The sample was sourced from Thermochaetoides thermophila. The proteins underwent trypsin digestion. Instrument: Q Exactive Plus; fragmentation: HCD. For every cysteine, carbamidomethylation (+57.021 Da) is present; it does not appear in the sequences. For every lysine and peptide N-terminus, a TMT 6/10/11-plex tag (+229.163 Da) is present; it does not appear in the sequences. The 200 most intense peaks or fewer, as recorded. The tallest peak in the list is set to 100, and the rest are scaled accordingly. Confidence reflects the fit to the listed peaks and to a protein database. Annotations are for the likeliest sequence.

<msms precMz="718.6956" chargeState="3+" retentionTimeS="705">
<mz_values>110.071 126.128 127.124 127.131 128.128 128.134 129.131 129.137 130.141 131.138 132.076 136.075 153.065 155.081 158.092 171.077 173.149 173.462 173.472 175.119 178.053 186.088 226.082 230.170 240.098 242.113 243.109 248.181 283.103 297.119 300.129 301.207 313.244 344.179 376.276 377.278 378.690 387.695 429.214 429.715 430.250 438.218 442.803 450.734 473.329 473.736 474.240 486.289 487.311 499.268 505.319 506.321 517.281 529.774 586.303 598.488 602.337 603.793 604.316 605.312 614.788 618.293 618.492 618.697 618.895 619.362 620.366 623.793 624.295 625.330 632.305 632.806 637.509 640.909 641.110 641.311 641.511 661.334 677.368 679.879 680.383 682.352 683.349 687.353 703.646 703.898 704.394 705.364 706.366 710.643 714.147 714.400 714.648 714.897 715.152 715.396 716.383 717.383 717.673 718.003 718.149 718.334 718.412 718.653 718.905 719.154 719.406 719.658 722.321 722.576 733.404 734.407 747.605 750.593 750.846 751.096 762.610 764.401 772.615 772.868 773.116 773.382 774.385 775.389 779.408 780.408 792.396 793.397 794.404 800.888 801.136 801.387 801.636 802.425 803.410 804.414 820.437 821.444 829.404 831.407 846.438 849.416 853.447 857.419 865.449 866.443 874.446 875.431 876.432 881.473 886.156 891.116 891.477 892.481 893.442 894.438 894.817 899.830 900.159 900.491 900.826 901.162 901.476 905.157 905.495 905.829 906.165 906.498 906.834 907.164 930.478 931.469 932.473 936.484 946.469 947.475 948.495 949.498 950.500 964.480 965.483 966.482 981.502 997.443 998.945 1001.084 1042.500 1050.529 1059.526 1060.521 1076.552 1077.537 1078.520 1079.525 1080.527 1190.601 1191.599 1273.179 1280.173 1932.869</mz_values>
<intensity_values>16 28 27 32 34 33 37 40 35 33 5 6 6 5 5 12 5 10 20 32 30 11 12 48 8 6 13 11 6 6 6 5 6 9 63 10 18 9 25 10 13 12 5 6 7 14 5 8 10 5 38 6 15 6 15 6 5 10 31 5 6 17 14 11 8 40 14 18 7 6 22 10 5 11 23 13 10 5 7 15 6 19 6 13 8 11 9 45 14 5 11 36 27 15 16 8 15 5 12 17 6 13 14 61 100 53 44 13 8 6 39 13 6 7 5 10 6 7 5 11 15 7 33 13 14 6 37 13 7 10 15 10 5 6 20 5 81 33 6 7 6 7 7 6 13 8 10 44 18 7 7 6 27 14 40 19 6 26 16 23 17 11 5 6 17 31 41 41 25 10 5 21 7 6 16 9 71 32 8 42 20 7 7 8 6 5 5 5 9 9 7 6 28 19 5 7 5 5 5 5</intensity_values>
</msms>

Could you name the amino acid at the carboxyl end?
Lysine, written K.

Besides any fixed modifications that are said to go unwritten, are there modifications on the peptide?
No reportable modification.

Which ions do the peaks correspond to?
| m/z | ion |
|---|---|
| 376.276 | y1 |
| 505.319 | y2 |
| 619.362 | y3 |
| 733.404 | y4 |
| 820.437 | y5 |
| 891.477 | y6 |
| 948.495 | y7 |
| 1076.552 | y8 |
| 1190.601 | y9 |
| 301.207 | b1 |
| 430.250 | b2 |
| 517.281 | b3 |
| 604.316 | b4 |
| 705.364 | b5 |
| 792.396 | b6 |
| 893.442 | b7 |
| 964.480 | b8 |
| 1078.520 | b9 |
| 487.311 | y2-H2O |
| 602.337 | y3-NH3 |
| 715.396 | y4-H2O |
| 716.383 | y4-NH3 |
| 802.425 | y5-H2O |
| 803.410 | y5-NH3 |
| 874.446 | y6-NH3 |
| 930.478 | y7-H2O |
| 931.469 | y7-NH3 |
| 1059.526 | y8-NH3 |
| 529.774 | y8-H2O++ |
| 499.268 | b3-H2O |
| 586.303 | b4-H2O |
| 687.353 | b5-H2O |
| 774.385 | b6-H2O |
| 875.431 | b7-H2O |
| 946.469 | b8-H2O |
| 677.368 | a5 |
| 764.401 | a6 |
| 865.449 | a7 |
| 936.484 | a8 |
| 1050.529 | a9 |
| 1077.537 | precursor++ |
| 158.092 | internal-AN-CO |
| 186.088 | internal-AN |
| 243.109 | internal-NQ |
| 300.129 | internal-NQG |
| 230.170 | whole tag |
| 126.128 | tag reporter |
| 127.124 | tag reporter |
| 127.131 | tag reporter |
| 128.128 | tag reporter |
| 128.134 | tag reporter |
| 129.131 | tag reporter |
| 129.137 | tag reporter |
| 130.141 | tag reporter |
| 131.138 | tag reporter |
| 377.278 | y1 isotope |
| 506.321 | y2 isotope |
| 620.366 | y3 isotope |
| 706.366 | b5 isotope |
| 717.383 | y4-NH3 isotope |
| 734.407 | y4 isotope |
| 775.389 | b6-H2O isotope |
| 793.397 | b6 isotope |
| 794.404 | b6 2nd isotope |
| 804.414 | y5-NH3 isotope |
| 821.444 | y5 isotope |
| 876.432 | b7-H2O isotope |
| 892.481 | y6 isotope |
| 894.438 | b7 isotope |
| 932.473 | y7-NH3 isotope |
| 947.475 | b8-H2O isotope |
| 949.498 | y7 isotope |
| 950.500 | y7 2nd isotope |
| 965.483 | b8 isotope |
| 966.482 | b8 2nd isotope |
| 1060.521 | y8-NH3 isotope |
| 1079.525 | b9 isotope |
| 1080.527 | b9 2nd isotope |
| 1191.599 | y9 isotope |

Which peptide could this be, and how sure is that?
AESSTSTANQGASNNEK [high, 99%]

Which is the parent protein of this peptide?
TUG ubiquitin-like domain-containing protein (CTHT_0054180, G0SBN2, Chaetomium thermophilum), residues 433 to 449.